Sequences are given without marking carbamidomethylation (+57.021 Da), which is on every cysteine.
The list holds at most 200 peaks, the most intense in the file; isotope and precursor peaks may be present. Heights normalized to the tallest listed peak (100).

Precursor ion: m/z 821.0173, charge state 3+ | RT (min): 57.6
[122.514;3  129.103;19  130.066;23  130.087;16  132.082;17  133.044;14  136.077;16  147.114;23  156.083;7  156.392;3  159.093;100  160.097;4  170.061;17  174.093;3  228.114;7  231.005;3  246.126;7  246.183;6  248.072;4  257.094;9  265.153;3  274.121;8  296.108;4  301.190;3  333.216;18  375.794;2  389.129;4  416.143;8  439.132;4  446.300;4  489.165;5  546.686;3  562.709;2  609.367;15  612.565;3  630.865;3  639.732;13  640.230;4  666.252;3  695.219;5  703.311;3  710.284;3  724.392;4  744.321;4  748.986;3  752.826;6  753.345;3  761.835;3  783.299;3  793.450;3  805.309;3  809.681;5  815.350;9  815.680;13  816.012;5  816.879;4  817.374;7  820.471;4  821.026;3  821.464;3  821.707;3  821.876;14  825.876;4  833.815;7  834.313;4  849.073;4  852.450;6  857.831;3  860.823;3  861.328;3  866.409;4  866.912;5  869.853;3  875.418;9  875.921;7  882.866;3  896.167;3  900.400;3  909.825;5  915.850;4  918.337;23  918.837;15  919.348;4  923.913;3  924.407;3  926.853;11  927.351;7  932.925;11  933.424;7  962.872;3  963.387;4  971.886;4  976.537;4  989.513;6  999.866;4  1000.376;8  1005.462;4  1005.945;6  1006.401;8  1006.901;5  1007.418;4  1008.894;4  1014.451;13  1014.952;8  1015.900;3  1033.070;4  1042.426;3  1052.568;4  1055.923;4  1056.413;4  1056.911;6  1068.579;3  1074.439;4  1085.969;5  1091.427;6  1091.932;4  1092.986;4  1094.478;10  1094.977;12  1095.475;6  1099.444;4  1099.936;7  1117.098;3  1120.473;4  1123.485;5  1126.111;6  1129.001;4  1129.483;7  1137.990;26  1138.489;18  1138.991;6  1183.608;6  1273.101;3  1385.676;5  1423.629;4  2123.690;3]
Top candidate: WSCYDVQVSDMSLQDYISVK, carrying a calcium ion in place of two protons (+37.947 Da) at an undetermined site - 90%
Precursor neutral mass: 2460.030 Da
Marked peaks: 129.103 y1-H2O, 130.087 y1-NH3, 133.044 immonium C(cam), 136.077 immonium Y, 147.114 y1, 159.093 immonium W, 160.097 immonium W M+1, 246.126 a2, 246.183 y2, 248.072 SC internal, 274.121 b2, 333.216 y3, 416.143 b3-H2O, 439.132 CYD internal, 446.300 y4, 609.367 y5, 703.311 y12-H2O++, 724.392 y6, 815.350 prec-NH3+++, 815.680 prec-NH3+++ M+1, 816.012 prec-NH3+++ M+2, 816.879 y14-H2O++, 817.374 y14-H2O++ M+1, 821.026 prec+++, 825.876 y14++, 852.450 y7, 866.409 y15-H2O++, 866.912 y15-H2O++ M+1, 875.418 y15++, 875.921 y15++ M+1, 923.913 y16-H2O++, 924.407 y16-H2O++ M+1, 932.925 y16++, 933.424 y16++ M+1, 1005.462 y17-H2O++, 1005.945 y17-NH3++, 1014.451 y17++, 1014.952 y17++ M+1, 1052.568 y9, 1085.969 y18-NH3++, 1094.478 y18++, 1094.977 y18++ M+1, 1095.475 y18++ M+2, 1129.483 y19-NH3++, 1137.990 y19++, 1138.489 y19++ M+1, 1138.991 y19++ M+2, 1183.608 y10, 1423.629 y12

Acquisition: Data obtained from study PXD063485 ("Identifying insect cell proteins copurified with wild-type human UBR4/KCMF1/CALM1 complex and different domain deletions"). Taxon: Trichoplusia ni. Experimental condition: strain: High Five cells; material: purified recombinant human UBR4/KCMF1/CALM1 complex with copurified insect proteins; extract: HisTrap affinity and size-exclusion purification. Digestion was done with trypsin. Acquisition details: instrument Orbitrap Exploris 480, fragmentation HCD.